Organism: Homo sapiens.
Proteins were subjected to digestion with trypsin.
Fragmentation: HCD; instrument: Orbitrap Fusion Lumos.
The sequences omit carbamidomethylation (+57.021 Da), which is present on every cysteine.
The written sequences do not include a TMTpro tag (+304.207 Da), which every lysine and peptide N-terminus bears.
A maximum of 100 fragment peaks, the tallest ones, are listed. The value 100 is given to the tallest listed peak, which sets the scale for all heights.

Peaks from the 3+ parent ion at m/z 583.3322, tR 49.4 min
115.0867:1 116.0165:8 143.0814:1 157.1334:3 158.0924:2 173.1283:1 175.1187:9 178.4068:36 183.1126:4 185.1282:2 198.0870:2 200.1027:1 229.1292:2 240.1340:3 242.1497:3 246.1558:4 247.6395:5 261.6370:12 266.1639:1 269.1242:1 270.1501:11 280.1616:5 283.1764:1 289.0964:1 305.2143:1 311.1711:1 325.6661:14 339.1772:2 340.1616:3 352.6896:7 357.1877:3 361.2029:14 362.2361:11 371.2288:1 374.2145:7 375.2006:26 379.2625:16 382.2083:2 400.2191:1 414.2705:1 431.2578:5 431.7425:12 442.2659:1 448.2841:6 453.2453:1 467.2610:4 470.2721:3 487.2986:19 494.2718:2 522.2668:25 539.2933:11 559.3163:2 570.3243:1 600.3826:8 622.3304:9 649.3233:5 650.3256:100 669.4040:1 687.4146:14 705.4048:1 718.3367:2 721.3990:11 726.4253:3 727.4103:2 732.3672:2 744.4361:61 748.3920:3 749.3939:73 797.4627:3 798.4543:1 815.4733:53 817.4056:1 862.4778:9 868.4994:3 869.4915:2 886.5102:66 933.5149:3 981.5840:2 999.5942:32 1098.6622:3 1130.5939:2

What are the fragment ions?
115.0867 (int AA-CO) | 143.0814 (int AA) | 157.1334 (int LA-CO) | 158.0924 (y1-NH3) | 175.1187 (y1) | 185.1282 (int LA) | 200.1027 (int QA) | 229.1292 (y2-NH3) | 242.1497 (int LQ) | 246.1558 (y2) | 289.0964 (int CQ) | 305.2143 (whole tag) | 357.1877 (y3-NH3) | 362.2361 (b1) | 371.2288 (int GSIL) | 374.2145 (y3) | 442.2659 (int SILQ) | 470.2721 (y4-NH3) | 487.2986 (y4) | 494.2718 (a2) | 522.2668 (b2) | 600.3826 (y5) | 622.3304 (a3) | 650.3256 (b3) | 669.4040 (y6-H2O) | 687.4146 (y6) | 721.3990 (a4) | 726.4253 (y7-H2O) | 727.4103 (y7-NH3) | 732.3672 (b4-NH3) | 744.4361 (y7) | 749.3939 (b4) | 797.4627 (y8-H2O) | 798.4543 (y8-NH3) | 815.4733 (y8) | 862.4778 (b5) | 868.4994 (y9-H2O) | 869.4915 (y9-NH3) | 886.5102 (y9) | 933.5149 (b6) | 981.5840 (y10-H2O) | 999.5942 (y10) | 1098.6622 (y11) | 1130.5939 (b9-H2O)

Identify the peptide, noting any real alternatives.
GCQVLAAGSILQAR (very high)

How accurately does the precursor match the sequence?
We calculate m/z 583.3318, so the error is +0.7 ppm.